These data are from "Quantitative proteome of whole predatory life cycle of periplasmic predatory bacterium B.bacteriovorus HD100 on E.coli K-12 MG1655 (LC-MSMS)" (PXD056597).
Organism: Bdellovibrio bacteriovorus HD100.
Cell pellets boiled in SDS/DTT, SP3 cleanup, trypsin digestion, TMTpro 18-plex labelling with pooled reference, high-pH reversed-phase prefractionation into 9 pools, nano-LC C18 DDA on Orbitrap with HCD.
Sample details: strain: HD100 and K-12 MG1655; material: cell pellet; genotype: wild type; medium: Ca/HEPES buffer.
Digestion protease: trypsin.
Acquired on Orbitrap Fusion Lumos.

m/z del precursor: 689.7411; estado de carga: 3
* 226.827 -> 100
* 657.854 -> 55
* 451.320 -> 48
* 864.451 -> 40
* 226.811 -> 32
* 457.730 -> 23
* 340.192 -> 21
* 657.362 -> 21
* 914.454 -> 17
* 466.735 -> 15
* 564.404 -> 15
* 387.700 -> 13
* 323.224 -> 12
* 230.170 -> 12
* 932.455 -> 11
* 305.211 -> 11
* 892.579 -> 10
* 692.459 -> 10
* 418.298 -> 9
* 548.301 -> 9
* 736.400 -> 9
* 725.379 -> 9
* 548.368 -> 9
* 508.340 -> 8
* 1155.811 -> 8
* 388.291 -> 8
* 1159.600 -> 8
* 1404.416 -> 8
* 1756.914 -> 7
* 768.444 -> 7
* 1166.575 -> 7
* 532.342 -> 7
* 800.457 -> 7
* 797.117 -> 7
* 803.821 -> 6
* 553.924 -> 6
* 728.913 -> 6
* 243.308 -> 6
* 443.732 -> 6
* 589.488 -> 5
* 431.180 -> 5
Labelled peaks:
451.320 → y1 +K(tmtpro)
564.404 → y2 +L
692.459 → y3 +Q
892.579 → y5 +SI
768.444 → y11++
418.298 → b1 +(tmtpro)-L
532.342 → b2 +N
736.400 → b4 +M(ox)G
864.451 → b5 +Q
800.457 → b5-CH4SO
Best hit: (tmtpro)-LNM(ox)GQPTLSIQLK(tmtpro)
Estimated probability: 99%
Chemical formula: C79[13C]14H161N19[15N]4O26S; Matched intensity: 26%; Bonds covered: 8 of 12; Observed mass: 2066.201 Da; Order not shown by the fragments: M3-G4, P6-L8, S9-I10